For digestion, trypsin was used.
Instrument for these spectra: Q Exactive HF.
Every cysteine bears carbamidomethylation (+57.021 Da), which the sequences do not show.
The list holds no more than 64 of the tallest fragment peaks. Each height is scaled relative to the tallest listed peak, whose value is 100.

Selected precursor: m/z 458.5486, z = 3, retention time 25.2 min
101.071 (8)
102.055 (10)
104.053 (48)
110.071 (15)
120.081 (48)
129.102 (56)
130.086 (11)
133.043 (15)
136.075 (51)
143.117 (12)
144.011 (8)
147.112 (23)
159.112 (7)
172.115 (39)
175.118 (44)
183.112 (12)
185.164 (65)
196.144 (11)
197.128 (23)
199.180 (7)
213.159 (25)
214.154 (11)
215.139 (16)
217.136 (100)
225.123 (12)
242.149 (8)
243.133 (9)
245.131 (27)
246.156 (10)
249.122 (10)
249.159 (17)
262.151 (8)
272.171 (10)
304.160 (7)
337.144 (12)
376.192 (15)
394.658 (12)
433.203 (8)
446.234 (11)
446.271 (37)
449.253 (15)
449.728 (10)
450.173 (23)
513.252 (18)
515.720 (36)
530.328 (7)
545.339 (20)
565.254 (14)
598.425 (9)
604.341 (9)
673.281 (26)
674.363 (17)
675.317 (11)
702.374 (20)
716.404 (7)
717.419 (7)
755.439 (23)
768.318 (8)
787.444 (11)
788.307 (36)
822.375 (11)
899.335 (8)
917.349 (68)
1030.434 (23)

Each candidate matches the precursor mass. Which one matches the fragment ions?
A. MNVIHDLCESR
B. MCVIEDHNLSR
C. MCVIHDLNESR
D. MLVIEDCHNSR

Best fit: D

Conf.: 99%
Fragment ions: a2 217.136 | y7 917.349 | int. LV-CO 185.164 | immonium M 104.053 | y1 175.118 | y8++ 515.720 | y6 788.307 | b2 245.131 | y5 673.281 | int. LV 213.159 | y7-H2O++ 450.173 | y8 1030.434 | y4 513.252 | int. IE-CO 215.139 | y3 376.192 | immonium H 110.071 | immonium C(cam) 133.043 | y9++ 565.254 | y6++ 394.658 | int. IE-H2O 225.123 | y5++ 337.144 | immonium E 102.055 | int. IE 243.133 | y7-H2O 899.335 | y2 262.151